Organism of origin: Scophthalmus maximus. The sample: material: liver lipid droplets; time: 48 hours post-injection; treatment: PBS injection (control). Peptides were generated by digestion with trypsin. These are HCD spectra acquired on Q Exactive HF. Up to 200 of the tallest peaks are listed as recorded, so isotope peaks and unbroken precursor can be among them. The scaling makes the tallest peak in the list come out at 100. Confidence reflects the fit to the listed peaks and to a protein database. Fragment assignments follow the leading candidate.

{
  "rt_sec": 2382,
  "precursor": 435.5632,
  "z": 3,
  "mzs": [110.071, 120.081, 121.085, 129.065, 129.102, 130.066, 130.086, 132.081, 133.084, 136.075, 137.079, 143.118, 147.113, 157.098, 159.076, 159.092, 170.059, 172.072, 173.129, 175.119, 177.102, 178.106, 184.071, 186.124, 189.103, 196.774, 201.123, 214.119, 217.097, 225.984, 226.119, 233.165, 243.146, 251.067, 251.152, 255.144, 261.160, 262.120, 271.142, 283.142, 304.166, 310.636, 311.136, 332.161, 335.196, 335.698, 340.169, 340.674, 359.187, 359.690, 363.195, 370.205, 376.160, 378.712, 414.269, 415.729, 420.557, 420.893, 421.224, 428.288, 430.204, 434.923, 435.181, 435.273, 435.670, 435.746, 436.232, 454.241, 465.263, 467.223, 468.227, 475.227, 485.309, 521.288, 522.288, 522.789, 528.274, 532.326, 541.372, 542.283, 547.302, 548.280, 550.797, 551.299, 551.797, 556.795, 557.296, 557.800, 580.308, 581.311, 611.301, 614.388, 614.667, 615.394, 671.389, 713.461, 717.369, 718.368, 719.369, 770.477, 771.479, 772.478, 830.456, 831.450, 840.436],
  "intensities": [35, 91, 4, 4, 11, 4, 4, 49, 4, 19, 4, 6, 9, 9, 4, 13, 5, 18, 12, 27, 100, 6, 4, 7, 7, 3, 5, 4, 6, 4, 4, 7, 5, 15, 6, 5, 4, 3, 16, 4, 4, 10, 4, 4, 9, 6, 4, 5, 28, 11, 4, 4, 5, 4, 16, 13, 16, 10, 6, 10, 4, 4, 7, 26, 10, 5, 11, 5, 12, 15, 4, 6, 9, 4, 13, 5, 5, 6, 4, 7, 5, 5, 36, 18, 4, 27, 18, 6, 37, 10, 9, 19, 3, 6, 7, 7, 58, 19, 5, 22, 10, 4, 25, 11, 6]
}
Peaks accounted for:
175.12: y1 +R
304.17: y2 +E
467.22: y3 +Y
580.31: y4 +L
717.37: y5 +H
359.19: y5^2+
830.46: y6 +I
415.73: y6^2+
465.26: y7^2+ +V
522.29: y8^2+ +N
550.80: y9^2+ +G
262.12: b2 +[+57.0215]-FG
376.16: b3 +N
475.23: b4 +V
363.20: b6^2+ +IH
542.28: y9-NH3^2+
177.10: a1
172.07: internal GN
186.12: internal NV-CO
214.12: internal NV
251.15: internal IH
271.14: internal GNV
110.07: immonium H
120.08: immonium F
136.08: immonium Y
121.09: immonium F M+1
137.08: immonium Y M+1
178.11: a1 M+1
359.69: y5^2+ M+1
468.23: y3 M+1
522.79: y8^2+ M+1
551.30: y9^2+ M+1
551.80: y9^2+ M+2
581.31: y4 M+1
718.37: y5 M+1
719.37: y5 M+2
Proposed sequence: [+57.0215]-FGNVIHLYER
Est. probability: 85%
Modifications: carbamidomethylation on the N-terminus; Molecular formula: C60H89N17O16; Backbone bonds with an ion: 9 of 9; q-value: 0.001; Order taken from the database: none